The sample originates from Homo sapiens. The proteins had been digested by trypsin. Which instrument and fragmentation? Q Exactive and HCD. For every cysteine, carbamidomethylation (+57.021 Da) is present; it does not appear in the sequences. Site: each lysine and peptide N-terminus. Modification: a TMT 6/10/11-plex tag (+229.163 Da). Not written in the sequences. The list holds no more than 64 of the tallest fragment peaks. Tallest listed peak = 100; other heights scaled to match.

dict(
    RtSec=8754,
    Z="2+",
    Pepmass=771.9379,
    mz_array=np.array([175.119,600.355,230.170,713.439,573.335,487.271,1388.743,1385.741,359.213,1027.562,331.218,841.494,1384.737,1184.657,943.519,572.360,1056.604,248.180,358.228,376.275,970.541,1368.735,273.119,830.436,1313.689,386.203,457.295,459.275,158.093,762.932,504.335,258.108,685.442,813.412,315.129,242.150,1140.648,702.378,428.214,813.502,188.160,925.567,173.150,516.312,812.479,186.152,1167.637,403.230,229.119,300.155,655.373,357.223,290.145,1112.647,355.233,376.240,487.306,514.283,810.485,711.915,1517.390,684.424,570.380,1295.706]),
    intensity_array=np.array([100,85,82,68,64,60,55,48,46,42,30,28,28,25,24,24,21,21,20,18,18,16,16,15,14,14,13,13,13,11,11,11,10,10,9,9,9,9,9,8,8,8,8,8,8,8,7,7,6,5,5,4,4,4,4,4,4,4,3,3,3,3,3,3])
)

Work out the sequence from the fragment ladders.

The precursor at m/z 771.9379, charge 2+, has a neutral mass of 1541.861 Da.

y series, read from the C-terminus, starting from water plus a proton (19.018):
y1 175.119: +156.101 = R
y2 290.145: +115.026 = D
y3 403.230: +113.085 = L/I
y4 516.312: +113.082 = L/I
y5 573.335: +57.023 = G
y6 702.378: +129.043 = E
y7 830.436: +128.058 = Q
y8 943.519: +113.083 = L/I
y9 1056.604: +113.085 = L/I
y10 1184.657: +128.053 = Q
MH+ minus the last y ion: 358.21 = E with the terminal +229.16

b ions, from the N-terminus, starting at a proton (1.007):
b1 359.213: +358.206 = E with the terminal +229.16
b2 487.271: +128.058 = Q
b3 600.355: +113.084 = L/I
b4 713.439: +113.084 = L/I
b5 841.494: +128.055 = Q
b6 970.541: +129.047 = E
b7 1027.562: +57.021 = G
b8 1140.648: +113.086 = L/I
Subtracting water and the last b ion from MH+: 384.21 = an open gap

The sequence assigned to this spectrum is EQLIQEGLLDR, and its computed mass is 1541.862 Da. The mass differences alone cannot distinguish L from I.

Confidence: confident
Marked peaks:
m/z 158.093: y1-17
m/z 175.119: y1
m/z 229.119: int LD
m/z 230.170: tag ion
m/z 242.150: int QL
m/z 258.108: int QE
m/z 273.119: y2-17
m/z 290.145: y2
m/z 300.155: int EGL
m/z 315.129: int QEG
m/z 331.218: a1
m/z 355.233: int QLI
m/z 359.213: b1
m/z 386.203: y3-17
m/z 403.230: y3
m/z 428.214: int IQEG
m/z 459.275: a2
m/z 487.271: b2
m/z 516.312: y4
m/z 572.360: a3
m/z 573.335: y5
m/z 600.355: b3
m/z 685.442: a4
m/z 702.378: y6
m/z 713.439: b4
m/z 762.932: precursor-18^2
m/z 813.412: y7-17
m/z 813.502: a5
m/z 830.436: y7
m/z 841.494: b5
m/z 943.519: y8
m/z 970.541: b6
m/z 1027.562: b7
m/z 1056.604: y9
m/z 1112.647: a8
m/z 1140.648: b8
m/z 1167.637: y10-17
m/z 1184.657: y10